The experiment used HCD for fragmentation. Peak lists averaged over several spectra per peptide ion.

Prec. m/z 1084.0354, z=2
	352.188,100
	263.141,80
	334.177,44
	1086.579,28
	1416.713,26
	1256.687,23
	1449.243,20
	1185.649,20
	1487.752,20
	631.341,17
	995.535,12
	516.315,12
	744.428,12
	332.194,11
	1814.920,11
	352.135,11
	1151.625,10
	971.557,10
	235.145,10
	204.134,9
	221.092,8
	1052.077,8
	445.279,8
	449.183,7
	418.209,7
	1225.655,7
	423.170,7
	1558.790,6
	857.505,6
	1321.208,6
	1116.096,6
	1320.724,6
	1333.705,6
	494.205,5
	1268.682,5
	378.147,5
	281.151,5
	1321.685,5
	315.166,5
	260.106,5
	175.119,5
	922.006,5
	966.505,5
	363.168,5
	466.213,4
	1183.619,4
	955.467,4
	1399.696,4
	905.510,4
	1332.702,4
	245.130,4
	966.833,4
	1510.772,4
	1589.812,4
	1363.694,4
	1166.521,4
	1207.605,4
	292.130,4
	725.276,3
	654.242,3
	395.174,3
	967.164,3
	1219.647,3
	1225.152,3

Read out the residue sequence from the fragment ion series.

Precursor: m/z 1084.0354; charge: 2+; neutral mass: 2166.056 Da.

y series | from C-terminus | start H2O + H+ (19.018):
y2 204.134: +185.116 = a gap that could be G + K
y3 332.194: +128.060 = Q
y4 445.279: +113.085 = L/I
y5 516.315: +71.036 = A
y6 631.341: +115.026 = D
y7 744.428: +113.087 = L/I
y8 857.505: +113.077 = L/I
y9 971.557: +114.052 = N
y10 1086.579: +115.022 = D
y11 1185.649: +99.070 = V
y12 1256.687: +71.038 = A
y? 1416.713: +160.026 = a gap that could be C + G
y? 1487.752: +71.039 = A
y? 1558.790: +71.038 = A
Whole peptide (MH+) minus the last y ion: 608.27 = a gap, not read here

These steps get as far as [608.27]AA[160.026]AVDNLLDALQ[185.116], leaving the gaps open. I and L are not distinguished.

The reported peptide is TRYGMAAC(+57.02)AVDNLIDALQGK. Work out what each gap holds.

Gap 608.27 -> TRYGM (608.274)
Gap 160.026 -> C(+57.02) (160.031)
Gap 185.116 -> GK (185.116)
Total: 2166.056 Da calculated, 2166.056 Da from the precursor.

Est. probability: 0.99
Annotation: [(204.134, "y2"), (260.106, "internal GMA"), (315.166, "y3-NH3"), (332.194, "y3"), (352.135, "internal YGM"), (423.170, "internal YGMA"), (445.279, "y4"), (516.315, "y5"), (631.341, "y6"), (744.428, "y7"), (857.505, "y8"), (955.467, "y18^2"), (971.557, "y9"), (1086.579, "y10"), (1185.649, "y11"), (1256.687, "y12"), (1399.696, "y13-NH3"), (1416.713, "y13"), (1487.752, "y14"), (1558.790, "y15")]